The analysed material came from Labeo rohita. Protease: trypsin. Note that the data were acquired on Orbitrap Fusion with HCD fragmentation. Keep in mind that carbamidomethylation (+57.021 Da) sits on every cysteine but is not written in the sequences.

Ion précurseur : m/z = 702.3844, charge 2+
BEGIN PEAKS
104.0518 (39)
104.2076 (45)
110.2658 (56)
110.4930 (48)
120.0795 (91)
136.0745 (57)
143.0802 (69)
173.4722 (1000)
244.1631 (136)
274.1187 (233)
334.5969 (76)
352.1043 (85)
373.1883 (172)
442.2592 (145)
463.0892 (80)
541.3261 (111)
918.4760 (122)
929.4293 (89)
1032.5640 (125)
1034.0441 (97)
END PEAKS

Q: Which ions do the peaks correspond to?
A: 104.0518 [imm. M], 136.0745 [imm. Y], 143.0802 [b1], 244.1631 [y2], 274.1187 [b2], 373.1883 [b3], 442.2592 [y4], 541.3261 [y5], 918.4760 [y8]

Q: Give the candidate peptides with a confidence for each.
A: (carb)-VMVLDYVVPTPK
Match confidence: 85%

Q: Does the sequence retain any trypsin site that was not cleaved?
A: None were missed.

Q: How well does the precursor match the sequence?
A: Referenced to the computed m/z of 702.3838, the error is +0.9 ppm.